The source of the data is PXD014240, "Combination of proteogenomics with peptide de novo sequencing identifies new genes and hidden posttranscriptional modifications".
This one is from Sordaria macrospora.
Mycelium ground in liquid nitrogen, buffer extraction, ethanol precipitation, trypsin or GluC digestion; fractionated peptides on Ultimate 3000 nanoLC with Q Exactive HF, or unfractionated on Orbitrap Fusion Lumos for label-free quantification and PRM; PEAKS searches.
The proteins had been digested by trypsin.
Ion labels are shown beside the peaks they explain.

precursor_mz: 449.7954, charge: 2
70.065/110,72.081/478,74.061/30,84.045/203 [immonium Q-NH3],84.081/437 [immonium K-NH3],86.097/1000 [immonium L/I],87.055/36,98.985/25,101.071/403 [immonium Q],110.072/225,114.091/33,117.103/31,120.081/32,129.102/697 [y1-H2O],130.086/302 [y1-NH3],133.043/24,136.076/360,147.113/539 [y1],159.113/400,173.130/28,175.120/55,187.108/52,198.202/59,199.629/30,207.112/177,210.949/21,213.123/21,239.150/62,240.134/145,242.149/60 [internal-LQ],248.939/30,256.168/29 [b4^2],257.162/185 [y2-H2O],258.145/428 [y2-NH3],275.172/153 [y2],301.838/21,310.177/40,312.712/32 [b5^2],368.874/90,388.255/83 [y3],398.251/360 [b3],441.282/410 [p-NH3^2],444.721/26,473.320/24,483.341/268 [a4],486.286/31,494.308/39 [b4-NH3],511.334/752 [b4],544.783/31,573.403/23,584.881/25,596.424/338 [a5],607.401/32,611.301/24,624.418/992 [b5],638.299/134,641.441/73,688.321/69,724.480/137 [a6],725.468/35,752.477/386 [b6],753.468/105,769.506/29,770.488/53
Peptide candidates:
1. RLQILQK - 95%
PTMs: none
Mass error: +0.3 ppm
Share of listed intensity explained: 71%
Order taken from the database: R1-Q3